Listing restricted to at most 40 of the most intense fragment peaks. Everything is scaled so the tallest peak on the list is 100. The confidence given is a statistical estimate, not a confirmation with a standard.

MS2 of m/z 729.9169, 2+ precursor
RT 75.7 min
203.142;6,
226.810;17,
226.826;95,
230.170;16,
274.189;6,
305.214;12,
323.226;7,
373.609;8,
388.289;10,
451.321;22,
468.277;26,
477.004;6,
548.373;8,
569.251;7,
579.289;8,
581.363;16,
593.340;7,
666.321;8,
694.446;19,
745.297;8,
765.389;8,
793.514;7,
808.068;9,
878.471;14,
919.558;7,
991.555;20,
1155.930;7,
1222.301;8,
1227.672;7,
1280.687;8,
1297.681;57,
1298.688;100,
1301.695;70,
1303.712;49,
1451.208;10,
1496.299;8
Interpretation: (+304.21)-YIIVSGFAER (prob. 0.99)
Modified residues: a TMTpro tag on the N-terminus; Chemical formula: C62[13C]7H108N14[15N]2O18; Calculated monoisotopic mass: 1457.8203 Da; Precursor error: -0.7 ppm; Cleavages seen: 5 of 9; Species: Bdellovibrio bacteriovorus
Ions assigned: 305.214 -> intact tag, 468.277 -> b1, 579.289 -> y5, 581.363 -> b2, 666.321 -> y6, 694.446 -> b3, 765.389 -> y7, 793.514 -> b4, 878.471 -> y8, 919.558 -> b6-H2O, 991.555 -> y9

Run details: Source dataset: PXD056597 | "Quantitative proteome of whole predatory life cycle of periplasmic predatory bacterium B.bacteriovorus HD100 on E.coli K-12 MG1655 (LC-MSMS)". Species of origin: Bdellovibrio bacteriovorus HD100. Sample conditions: strain: HD100 and K-12 MG1655; material: cell pellet; genotype: wild type; medium: Ca/HEPES buffer. Digestion enzyme: trypsin. What were the spectra measured on? Orbitrap Fusion Lumos.